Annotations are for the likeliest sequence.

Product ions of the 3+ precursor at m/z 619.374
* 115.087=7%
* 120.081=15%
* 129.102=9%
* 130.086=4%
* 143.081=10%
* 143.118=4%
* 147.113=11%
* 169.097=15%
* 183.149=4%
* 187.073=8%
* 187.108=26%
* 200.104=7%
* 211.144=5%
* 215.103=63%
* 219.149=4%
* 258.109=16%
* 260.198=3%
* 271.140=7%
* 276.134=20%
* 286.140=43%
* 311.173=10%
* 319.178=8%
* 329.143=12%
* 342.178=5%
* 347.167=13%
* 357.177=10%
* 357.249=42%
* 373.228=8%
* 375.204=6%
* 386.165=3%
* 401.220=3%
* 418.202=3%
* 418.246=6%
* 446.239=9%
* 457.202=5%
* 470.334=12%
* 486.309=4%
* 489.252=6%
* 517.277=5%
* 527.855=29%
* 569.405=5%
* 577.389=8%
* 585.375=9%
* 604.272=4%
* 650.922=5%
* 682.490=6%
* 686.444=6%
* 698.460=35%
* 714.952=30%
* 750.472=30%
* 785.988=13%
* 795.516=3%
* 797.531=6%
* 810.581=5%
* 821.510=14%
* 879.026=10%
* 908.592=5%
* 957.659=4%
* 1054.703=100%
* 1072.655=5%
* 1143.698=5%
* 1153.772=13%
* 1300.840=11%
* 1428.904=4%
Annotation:
mz,ion
147.113,y1 +K
260.198,y2 +L
357.249,y3 +P
470.334,y4 +L
569.405,y5 +V
682.490,y6 +L
810.581,y7 +K
957.659,y8 +F
1054.703,y9 +P
527.855,y9 2+
1153.772,y10 +V
577.389,y10 2+
1300.840,y11 +F
650.922,y11 2+
686.444,y12 2+ +A
1428.904,y13 +G
714.952,y13 2+
750.472,y14 2+ +A
785.988,y15 2+ +A
821.510,y16 2+ +A
879.026,y17 2+ +D
215.103,b2 +VD
286.140,b3 +A
357.177,b4 +A
129.102,y1-H2O
130.086,y1-NH3
187.108,a2
115.087,internal-AA-CO
143.081,internal-AA
183.149,internal-LP-CO
187.073,internal-DA
200.104,internal-AAG
211.144,internal-LP
258.109,internal-DAA
271.140,internal-AAAG
276.134,internal-GAF
375.204,internal-GAFV
486.309,internal-PFKL
585.375,internal-PFKLV
698.460,internal-PFKLVL
120.081,imm. F
Putative IDs:
* VDAAAGAFVPFKLVLPLK	very high
Modified residues: none
Calculated monoisotopic mass: 1855.0971 Da
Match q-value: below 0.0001
Species: Akkermansia muciniphila
Order not shown by the fragments: none

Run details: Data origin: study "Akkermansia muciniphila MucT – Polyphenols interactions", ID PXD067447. organism=Akkermansia muciniphila ATCC BAA-835. Sample conditions: strain: MucT (ATCC BAA-835); material: cells; medium: basal medium; treatment: vehicle control; time: 12 h. Proteins were proteolysed with trypsin. For these measurements the instrument was Orbitrap Exploris 480 and fragmentation was done by HCD.